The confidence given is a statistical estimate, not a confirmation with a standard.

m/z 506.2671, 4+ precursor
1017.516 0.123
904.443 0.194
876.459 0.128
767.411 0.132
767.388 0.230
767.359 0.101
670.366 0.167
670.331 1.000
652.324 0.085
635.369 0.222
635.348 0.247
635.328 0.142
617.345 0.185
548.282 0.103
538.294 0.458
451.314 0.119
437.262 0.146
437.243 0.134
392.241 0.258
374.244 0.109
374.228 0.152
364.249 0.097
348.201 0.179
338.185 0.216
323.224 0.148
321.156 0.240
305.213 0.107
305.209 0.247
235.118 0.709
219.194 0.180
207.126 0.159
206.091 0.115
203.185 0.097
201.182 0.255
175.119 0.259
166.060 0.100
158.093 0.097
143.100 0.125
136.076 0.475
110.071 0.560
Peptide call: (itraq8)-SYDPHLIQEPTVYR
Estimated confidence: 0.99
Formula: C85[13C]7H140N23[15N]O27 | Calculated mass: 2021.0525 Da | Error: -6.5 ppm | Explained intensity: 70% | Bond coverage: 10 of 13 | Species: Arachis hypogaea | Observed mass: 2021.039 Da | Order not shown by the fragments: Y2-D3, I7-E9
Fragment matches: 110.071: immonium H | 136.076: immonium Y | 158.093: y1-NH3 | 175.119: y1 | 207.126: internal PH-CO | 235.118: internal PH | 305.213: cleaved tag | 321.156: y2-NH3 | 338.185: y2 | 348.201: internal PHL | 364.249: a1 | 392.241: b1 | 437.243: y3 | 538.294: y4 | 617.345: y5-H2O | 635.348: y5 | 652.324: b3-H2O | 670.331: b3 | 767.388: b4 | 876.459: a5 | 904.443: b5 | 1017.516: b6

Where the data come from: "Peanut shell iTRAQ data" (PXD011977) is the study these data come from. This one is from Arachis hypogaea. Sample details: run type: fraction series; material: shell; extract: high-pH reversed-phase peptide fraction; itraq channels: mixed treatment conditions. For digestion, trypsin was used. The experiment used TripleTOF 5600 as its mass spectrometer.